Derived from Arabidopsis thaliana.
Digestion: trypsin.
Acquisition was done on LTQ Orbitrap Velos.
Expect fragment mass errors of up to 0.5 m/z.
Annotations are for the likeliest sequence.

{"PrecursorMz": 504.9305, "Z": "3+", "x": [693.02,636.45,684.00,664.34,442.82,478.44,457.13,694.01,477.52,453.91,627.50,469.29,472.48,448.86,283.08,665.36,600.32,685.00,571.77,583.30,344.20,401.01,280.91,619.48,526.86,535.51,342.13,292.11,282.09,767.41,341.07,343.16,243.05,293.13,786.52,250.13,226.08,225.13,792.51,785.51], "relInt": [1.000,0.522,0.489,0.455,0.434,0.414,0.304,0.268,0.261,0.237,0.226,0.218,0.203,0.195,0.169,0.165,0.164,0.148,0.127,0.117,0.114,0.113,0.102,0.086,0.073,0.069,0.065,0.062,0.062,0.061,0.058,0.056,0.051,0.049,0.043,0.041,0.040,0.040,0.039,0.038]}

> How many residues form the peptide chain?
Length: 13 residues.

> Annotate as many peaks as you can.
785.51 y7+; 571.77 y10++; 636.45 y11++; 693.02 y12++; 243.05 b4++; 535.51 b9++; 619.48 b11++; 684.00 b12++; 767.41 y7-H2O+; 627.50 y11-H2O++; 225.13 b2-NH3+; 457.13 b8++ or y8++; 583.30 b5-NH3+ or y5-NH3+; 600.32 y5+ or b5+

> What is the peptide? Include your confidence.
1. KLENDQNARPAEK, very high, 99%

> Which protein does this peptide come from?
N(6)-adenosine-methyltransferase MT-A70-like (MTA, O82486), residues 147 to 159 (other genes whose proteins hold it: 2).

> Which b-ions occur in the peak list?
b4, b9, b11 and b12.

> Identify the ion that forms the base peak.
The peak at m/z 693.02 is y12++: the last 12 residues (LENDQNARPAEK), charge 2+.